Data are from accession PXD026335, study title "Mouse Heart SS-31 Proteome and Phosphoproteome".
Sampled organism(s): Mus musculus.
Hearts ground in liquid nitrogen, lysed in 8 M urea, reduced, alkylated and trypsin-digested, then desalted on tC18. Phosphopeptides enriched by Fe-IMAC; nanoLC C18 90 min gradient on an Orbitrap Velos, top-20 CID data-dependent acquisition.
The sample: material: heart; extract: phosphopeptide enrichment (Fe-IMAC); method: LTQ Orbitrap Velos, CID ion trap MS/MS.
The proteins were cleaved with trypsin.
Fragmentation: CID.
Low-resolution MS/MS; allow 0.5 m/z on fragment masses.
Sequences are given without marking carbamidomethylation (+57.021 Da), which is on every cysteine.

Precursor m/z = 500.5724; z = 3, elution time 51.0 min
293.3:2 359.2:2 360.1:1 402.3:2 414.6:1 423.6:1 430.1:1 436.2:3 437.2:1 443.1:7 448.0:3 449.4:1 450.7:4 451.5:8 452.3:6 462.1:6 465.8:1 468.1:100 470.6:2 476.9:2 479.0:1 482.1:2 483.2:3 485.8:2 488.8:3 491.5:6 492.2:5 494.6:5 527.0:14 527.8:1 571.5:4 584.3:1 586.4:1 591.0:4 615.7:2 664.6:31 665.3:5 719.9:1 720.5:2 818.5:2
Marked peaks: 468.1 (parent-H3PO4 3+); 664.6 (y11 2+); 527.0 (y9 2+); 591.0 (y10 2+); 359.2 (y3)
Candidate: ATFKPGFS[+79.9663]PQPSR - fairly confident
Mods: phosphorylation on S8; Share of listed intensity explained: 60%; Cleavages seen: 4 of 12; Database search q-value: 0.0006; From protein: Protein phosphatase 1 regulatory subunit 3A (Ppp1r3a, Q99MR9); Organism: Mus musculus; Precursor neutral mass: 1498.695 Da; Order not fixed by the main ion series: A1-T2, P5-Q10, P11-R13